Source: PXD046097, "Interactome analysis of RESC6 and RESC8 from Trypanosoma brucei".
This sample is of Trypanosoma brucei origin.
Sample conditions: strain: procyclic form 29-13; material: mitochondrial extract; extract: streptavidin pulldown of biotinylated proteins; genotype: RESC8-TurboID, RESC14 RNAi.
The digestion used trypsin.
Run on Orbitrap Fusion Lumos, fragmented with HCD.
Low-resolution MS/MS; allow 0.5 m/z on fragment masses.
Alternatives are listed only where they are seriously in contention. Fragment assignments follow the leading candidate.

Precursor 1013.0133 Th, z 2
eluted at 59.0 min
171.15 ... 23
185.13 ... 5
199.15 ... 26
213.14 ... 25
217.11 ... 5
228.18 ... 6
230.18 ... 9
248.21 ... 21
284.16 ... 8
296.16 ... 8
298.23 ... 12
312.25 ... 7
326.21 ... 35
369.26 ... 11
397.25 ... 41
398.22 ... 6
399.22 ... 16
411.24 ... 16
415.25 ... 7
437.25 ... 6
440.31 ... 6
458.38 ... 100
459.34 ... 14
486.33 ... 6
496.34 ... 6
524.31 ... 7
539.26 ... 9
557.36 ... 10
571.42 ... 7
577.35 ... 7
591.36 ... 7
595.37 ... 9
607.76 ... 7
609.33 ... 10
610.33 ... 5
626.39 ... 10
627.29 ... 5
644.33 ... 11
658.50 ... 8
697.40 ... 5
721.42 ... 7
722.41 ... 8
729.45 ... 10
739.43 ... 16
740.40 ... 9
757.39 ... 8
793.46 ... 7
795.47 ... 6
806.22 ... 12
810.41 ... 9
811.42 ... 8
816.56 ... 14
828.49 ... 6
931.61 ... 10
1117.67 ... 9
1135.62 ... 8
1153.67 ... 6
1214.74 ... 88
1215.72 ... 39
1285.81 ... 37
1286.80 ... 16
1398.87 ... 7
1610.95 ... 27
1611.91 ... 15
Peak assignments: 248.21 = y2; 458.38 = y4; 571.42 = y5; 658.50 = y6; 729.45 = y7; 816.56 = y8; 931.61 = y9; 1117.67 = y10; 1214.74 = y11; 607.76 = y11^2; 1285.81 = y12; 1398.87 = y13; 757.39 = y14^2; 1610.95 = y15; 806.22 = y15^2; 217.11 = b2; 415.25 = b4; 740.40 = b7; 811.42 = b8; 230.18 = y2-H2O; 440.31 = y4-H2O; 199.15 = b2-H2O; 296.16 = b3-H2O; 397.25 = b4-H2O; 609.33 = b6-H2O; 722.41 = b7-H2O; 793.46 = b8-H2O; 459.34 = y4 13C; 1215.72 = y11 13C; 1286.80 = y12 13C; 1611.91 = y15 13C
Proposed sequence: ESPTPDIAPWDSASIPITK (0.99)
Modified residues: none
Monoisotopic mass: 2024.0102 Da
Precursor mass error: +0.9 ppm
Matched intensity: 64%
Bond coverage: 14 of 18
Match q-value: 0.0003
Order taken from the database: E1-S2, P3-T4, P16-I17, T18-K19